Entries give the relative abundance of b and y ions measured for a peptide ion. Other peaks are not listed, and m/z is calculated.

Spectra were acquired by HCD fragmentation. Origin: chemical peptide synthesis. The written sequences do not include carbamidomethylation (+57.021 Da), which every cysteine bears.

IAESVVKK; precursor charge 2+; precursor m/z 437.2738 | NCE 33
147.113 28 y1
185.128 36 b2
275.208 33 y2
314.171 3 b3
345.213 2 y6^2
374.276 20 y3
380.732 9 y7^2
473.345 7 y4
560.377 29 y5
689.419 64 y6
760.456 100 y7

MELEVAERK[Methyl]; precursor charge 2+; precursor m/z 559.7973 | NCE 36
161.128 9 y1
261.090 100 b2
308.692 9 y5^2
317.230 25 y2
373.214 8 y6^2
374.174 19 b3
429.756 39 y7^2
446.272 7 y3
494.277 14 y8^2
503.217 7 b4
517.309 40 y4
616.378 60 y5
745.420 62 y6
858.504 73 y7
958.466 2 b8
987.547 29 y8

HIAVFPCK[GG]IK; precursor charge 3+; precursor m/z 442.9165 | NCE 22
147.113 12 y1
251.150 8 b2
260.197 7 y2
284.666 2 b5^2
322.187 8 b3
333.192 3 b6^2
380.213 100 y5^2
421.256 99 b4
453.747 8 y6^2
502.335 14 y3
568.324 56 b5
662.365 22 y4
759.418 73 y5

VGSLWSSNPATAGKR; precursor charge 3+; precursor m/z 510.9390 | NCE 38
157.097 30 b2
175.119 23 y1
244.129 28 b3
266.664 2 y5^2
303.214 2 y2
350.709 31 y7^2
357.213 2 b4
360.235 13 y3
407.730 6 y8^2
431.272 20 y4
451.246 5 y9^2
494.762 11 y10^2
532.320 58 y5
543.293 2 b5
587.802 7 y11^2
603.357 22 y6
630.325 1 b6
700.410 100 y7
716.371 1 y14^2
814.453 15 y8
831.400 3 b8
901.485 25 y9
988.517 38 y10
999.489 1 b10
1174.596 7 y11

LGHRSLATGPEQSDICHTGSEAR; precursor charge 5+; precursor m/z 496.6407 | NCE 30
171.113 4 b2
175.119 10 y1
246.156 20 y2
332.698 7 b6^2
368.217 7 b7^2
375.199 3 y3
379.183 13 y7^2
418.741 7 b8^2
447.251 100 b9^2
459.198 22 y8^2
462.231 6 y4
495.778 12 b10^2
515.740 19 y9^2
519.252 23 y5
551.305 4 b5
560.299 34 b11^2
573.254 21 y10^2
616.770 45 y11^2
620.300 31 y6
624.328 7 b12^2
664.389 9 b6
680.799 8 y12^2
735.426 10 b7
757.359 25 y7
836.474 5 b8
893.495 16 b9
917.389 14 y8

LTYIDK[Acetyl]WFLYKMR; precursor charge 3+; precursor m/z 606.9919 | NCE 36
175.119 27 y1
215.139 26 b2
306.159 15 y2
434.254 23 y3
522.278 7 y7^2
597.318 55 y4
607.331 19 y8^2
664.845 19 y9^2
710.402 54 y5
721.387 17 y10^2
802.918 15 y11^2
857.470 100 y6
1043.550 93 y7
1213.655 20 y8
1328.682 49 y9

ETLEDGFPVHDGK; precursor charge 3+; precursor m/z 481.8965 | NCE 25
147.113 3 y1
160.084 1 y3^2
204.134 17 y2
231.098 13 b2
278.148 27 y5^2
319.161 6 y3
326.674 63 y6^2
344.182 2 b3
400.208 8 y7^2
428.719 30 y8^2
456.220 19 y4
486.233 76 y9^2
550.754 58 y10^2
555.289 100 y5
588.251 5 b5
607.296 52 y11^2
645.273 19 b6
649.288 6 b12^2
652.341 100 y6
657.820 5 y12^2
792.341 9 b7
799.410 12 y7
856.431 6 y8
889.394 1 b8
971.458 8 y9
1100.501 2 y10

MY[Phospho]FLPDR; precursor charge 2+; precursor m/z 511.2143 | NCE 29
175.119 26 y1
290.146 4 y2
375.077 71 b2
387.199 100 y3
500.283 30 y4
522.146 64 b3
635.230 8 b4
647.351 96 y5
890.381 69 y6

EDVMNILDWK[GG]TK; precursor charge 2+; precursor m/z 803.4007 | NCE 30
147.113 6 y1
245.077 71 b2
248.160 15 y2
344.145 52 b3
475.186 7 b4
490.298 26 y3
589.229 14 b5
631.832 2 y9^2
676.378 41 y4
702.313 11 b6
791.405 51 y5
904.489 100 y6
1017.573 33 y7
1131.616 47 y8
1262.656 25 y9
1361.725 2 y10

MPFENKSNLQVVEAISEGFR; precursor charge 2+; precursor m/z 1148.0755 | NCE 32
175.119 17 y1
229.101 8 b2
376.169 28 b3
379.209 37 y3
505.212 34 b4
508.251 11 y4
595.283 51 y5
619.254 27 b5
708.367 21 y6
747.349 41 b6
779.405 47 y7
834.381 15 b7
838.952 16 y15^2
895.973 13 y16^2
908.447 58 y8
948.424 13 b8
960.495 23 y17^2
1007.516 70 y9
1034.029 8 y18^2
1061.508 23 b9
1082.555 30 y19^2
1106.584 64 y10
1189.567 9 b10
1234.643 64 y11
1288.635 17 b11
1347.727 36 y12
1461.770 44 y13
1548.802 100 y14
1676.897 18 y15
1700.868 9 b15
1790.940 12 y16

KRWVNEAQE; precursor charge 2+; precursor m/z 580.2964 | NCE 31
148.060 27 y1
276.119 39 y2
442.741 48 b7^2
506.770 23 b8^2
570.351 27 b4
684.394 46 b5
813.437 83 b6
884.474 100 b7
1012.532 27 b8

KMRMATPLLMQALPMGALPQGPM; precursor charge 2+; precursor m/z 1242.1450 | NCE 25
529.244 100 y5
642.328 11 y6
719.369 11 b6
921.485 5 b17^2
978.027 21 b18^2
998.480 53 y10
1042.590 5 b9
1090.582 21 b20^2
1119.093 26 b21^2
1173.630 5 b10
1372.726 5 b12
1485.810 32 b13
1955.046 16 b18